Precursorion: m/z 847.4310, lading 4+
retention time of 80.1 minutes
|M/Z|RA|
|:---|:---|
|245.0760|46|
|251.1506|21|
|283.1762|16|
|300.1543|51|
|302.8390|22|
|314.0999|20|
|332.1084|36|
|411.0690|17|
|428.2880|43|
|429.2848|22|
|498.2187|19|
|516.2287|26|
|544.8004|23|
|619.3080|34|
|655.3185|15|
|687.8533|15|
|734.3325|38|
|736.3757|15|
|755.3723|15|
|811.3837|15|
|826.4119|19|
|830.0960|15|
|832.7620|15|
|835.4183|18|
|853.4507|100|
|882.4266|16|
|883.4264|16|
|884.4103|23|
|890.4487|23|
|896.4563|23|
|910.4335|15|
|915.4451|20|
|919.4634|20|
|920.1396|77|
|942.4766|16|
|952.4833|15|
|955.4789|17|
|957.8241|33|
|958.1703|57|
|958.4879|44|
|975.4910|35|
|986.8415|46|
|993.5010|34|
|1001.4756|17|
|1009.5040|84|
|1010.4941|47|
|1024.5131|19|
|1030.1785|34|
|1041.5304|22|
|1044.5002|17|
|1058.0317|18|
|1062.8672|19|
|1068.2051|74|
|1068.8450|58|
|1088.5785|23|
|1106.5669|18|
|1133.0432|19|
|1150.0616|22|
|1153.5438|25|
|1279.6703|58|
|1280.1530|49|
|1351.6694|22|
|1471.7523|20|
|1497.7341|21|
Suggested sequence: ALDESLAEPHLEDRTLVFFDLKIDNETQK
Probability correct: 90%
Lower-ranked matches: none
Modified residues: none
Chemical formula: C150H236N38O51
Calculated monoisotopic mass: 3385.7042 Da
Protein's organism: Mus musculus
Precursor neutral mass: 3385.695 Da
Assigned peaks: int(DE) at 245.0760 | int(HL) at 251.1506 | b3 at 300.1543 | int(DES-H2O) at 314.0999 | int(DES) at 332.1084 | b5-H2O at 498.2187 | b5 at 516.2287 | y9++ at 544.8004 | y5 at 619.3080 | y6 at 734.3325 | b8-H2O at 811.3837 | y21+++ at 853.4507 | y22+++ at 896.4563 | y23+++ at 920.1396 | y24+++ at 957.8241 | y8-NH3 at 958.4879 | y25+++ at 986.8415 | b18-NH3++ at 1010.4941 | y17++ at 1041.5304 | y27+++ at 1068.2051 | y9 at 1088.5785 | b20++ at 1150.0616 | y21++ at 1279.6703 | y12 at 1497.7341

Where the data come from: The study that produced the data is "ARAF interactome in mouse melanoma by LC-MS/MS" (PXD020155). Material from Mus musculus was analysed. The sample was digested using trypsin. Instrument: Q Exactive HF-X, HCD.